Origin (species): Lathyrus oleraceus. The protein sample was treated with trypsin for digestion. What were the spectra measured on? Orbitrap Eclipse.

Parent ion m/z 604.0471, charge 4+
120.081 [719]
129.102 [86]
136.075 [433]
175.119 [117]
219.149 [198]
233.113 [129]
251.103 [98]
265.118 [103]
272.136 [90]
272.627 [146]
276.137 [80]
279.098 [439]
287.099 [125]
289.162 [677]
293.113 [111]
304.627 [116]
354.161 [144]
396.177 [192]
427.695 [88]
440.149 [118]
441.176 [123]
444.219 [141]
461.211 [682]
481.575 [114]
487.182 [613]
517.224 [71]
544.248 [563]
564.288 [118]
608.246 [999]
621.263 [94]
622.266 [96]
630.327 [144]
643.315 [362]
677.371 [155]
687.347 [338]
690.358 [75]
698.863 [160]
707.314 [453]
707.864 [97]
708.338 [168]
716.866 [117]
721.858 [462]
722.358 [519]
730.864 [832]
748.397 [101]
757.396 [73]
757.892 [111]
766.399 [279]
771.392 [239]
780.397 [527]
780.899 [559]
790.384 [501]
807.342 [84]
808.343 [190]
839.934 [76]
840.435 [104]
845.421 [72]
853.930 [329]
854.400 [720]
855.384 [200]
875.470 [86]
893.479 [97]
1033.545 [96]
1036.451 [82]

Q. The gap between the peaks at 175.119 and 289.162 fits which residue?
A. The residue mass of asparagine (N) is 114.043, which matches the gap of 114.043.

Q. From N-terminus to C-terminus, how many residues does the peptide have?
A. Its length is 20 residues.

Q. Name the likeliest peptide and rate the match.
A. YEM(+15.99)KPIRVPENSVFVM(+15.99)GDNR (99%)

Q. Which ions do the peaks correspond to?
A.
- imm(F), 120.081
- imm(Y), 136.075
- y_1, 175.119
- a_2, 265.118
- y_2-NH3, 272.136
- y_5-CH4SO^2, 272.627
- internal M(+15.99)K, 276.137
- internal GDN, 287.099
- y_2, 289.162
- b_2, 293.113
- y_5^2, 304.627
- y_6^2, 354.161
- y_7^2, 427.695
- b_3, 440.149
- y_4, 461.211
- y_5-CH4SO, 544.248
- y_5, 608.246
- b_10^2, 630.327
- y_6-CH4SO, 643.315
- b_11^2, 687.347
- y_6, 707.314
- b_12-H2O^2, 721.858
- b_12-H2O^2 M+1, 722.358
- b_12^2, 730.864
- b_13-H2O^2, 771.392
- b_13^2, 780.397
- b_13^2 M+1, 780.899
- y_7-CH4SO, 790.384
- b_14-NH3^2, 845.421
- b_14^2, 853.930
- b_8, 1033.545

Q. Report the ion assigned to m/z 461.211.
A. At m/z 461.211: y_4, corresponding to the last 4 residues (GDNR), charge 1+.

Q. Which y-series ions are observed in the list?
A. y1, y2, y4, y5, y6 and y7.